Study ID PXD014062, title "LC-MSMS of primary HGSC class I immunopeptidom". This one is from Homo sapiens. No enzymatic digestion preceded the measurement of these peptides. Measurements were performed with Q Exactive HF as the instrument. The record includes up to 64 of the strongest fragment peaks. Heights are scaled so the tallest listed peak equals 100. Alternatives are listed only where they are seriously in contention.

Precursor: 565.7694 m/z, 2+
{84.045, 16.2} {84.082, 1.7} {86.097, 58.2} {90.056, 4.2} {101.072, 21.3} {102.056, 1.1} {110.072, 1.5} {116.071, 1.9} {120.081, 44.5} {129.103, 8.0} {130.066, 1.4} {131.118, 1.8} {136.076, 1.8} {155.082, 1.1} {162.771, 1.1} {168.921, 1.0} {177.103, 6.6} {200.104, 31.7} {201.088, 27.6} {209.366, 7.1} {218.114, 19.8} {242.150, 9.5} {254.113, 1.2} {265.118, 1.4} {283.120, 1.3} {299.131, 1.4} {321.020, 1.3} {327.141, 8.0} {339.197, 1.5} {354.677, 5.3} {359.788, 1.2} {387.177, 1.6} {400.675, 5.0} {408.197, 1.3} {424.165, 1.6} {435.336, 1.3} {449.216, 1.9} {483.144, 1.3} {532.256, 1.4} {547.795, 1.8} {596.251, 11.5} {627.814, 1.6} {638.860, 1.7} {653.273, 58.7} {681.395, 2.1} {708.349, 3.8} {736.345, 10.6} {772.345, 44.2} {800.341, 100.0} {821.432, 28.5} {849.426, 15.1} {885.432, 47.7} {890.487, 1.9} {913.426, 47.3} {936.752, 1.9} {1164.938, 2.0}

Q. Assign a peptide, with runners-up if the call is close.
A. REYM(ox)GFIQA (confidence 99%)

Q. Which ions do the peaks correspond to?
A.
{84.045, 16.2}[imm(E-H2O)] {84.082, 1.7}[?] {86.097, 58.2}[imm(L/I)] {90.056, 4.2}[y1] {101.072, 21.3}[imm(Q)] {102.056, 1.1}[imm(E)] {110.072, 1.5}[?] {116.071, 1.9}[?] {120.081, 44.5}[imm(F)] {129.103, 8.0}[?] {130.066, 1.4}[?] {131.118, 1.8}[?] {136.076, 1.8}[imm(Y)] {155.082, 1.1}[?] {162.771, 1.1}[?] {168.921, 1.0}[?] {177.103, 6.6}[?] {200.104, 31.7}[y2-H2O] {201.088, 27.6}[y2-NH3] {209.366, 7.1}[?] {218.114, 19.8}[y2] {242.150, 9.5}[internal IQ] {254.113, 1.2}[?] {265.118, 1.4}[?] {283.120, 1.3}[?] {299.131, 1.4}[?] {321.020, 1.3}[?] {327.141, 8.0}[b5++] {339.197, 1.5}[?] {354.677, 5.3}[?] {359.788, 1.2}[?] {387.177, 1.6}[?] {400.675, 5.0}[b6++] {408.197, 1.3}[?] {424.165, 1.6}[?] {435.336, 1.3}[?] {449.216, 1.9}[b3] {483.144, 1.3}[?] {532.256, 1.4}[b4-CH4SO] {547.795, 1.8}[?] {596.251, 11.5}[b4] {627.814, 1.6}[?] {638.860, 1.7}[?] {653.273, 58.7}[b5] {681.395, 2.1}[?] {708.349, 3.8}[?] {736.345, 10.6}[b6-CH4SO] {772.345, 44.2}[a6] {800.341, 100.0}[b6] {821.432, 28.5}[?] {849.426, 15.1}[b7-CH4SO] {885.432, 47.7}[a7] {890.487, 1.9}[?] {913.426, 47.3}[b7] {936.752, 1.9}[?] {1164.938, 2.0}[?]

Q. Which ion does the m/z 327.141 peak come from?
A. m/z 327.141 is due to b5++, that is, the first 5 residues (REYMG), charge 2+.